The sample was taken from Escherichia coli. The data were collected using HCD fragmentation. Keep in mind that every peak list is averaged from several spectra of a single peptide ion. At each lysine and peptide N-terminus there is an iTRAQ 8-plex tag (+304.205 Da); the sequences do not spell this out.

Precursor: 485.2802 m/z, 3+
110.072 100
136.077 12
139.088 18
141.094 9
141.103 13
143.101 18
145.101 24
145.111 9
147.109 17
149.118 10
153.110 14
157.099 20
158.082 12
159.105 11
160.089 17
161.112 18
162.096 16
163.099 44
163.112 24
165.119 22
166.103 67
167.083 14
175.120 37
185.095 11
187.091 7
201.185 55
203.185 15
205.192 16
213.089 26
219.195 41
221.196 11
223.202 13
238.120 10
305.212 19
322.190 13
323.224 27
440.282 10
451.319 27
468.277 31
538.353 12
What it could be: {"YHPDVSK": "confident"}
Modified residues: only the fixed ones | Molecular formula: C52[13C]14H104N16[15N]2O18 | Theoretical neutral mass: 1452.8186 Da | Bonds covered: 3 of 6 | Species: Escherichia coli | Residues the ladder does not order: H2-V5
Matched peaks: 451.319 (y1 +K), 538.353 (y2 +S), 468.277 (b1 +Y), 440.282 (a1), 110.072 (imm. H), 136.077 (imm. Y), 305.212 (tag ion)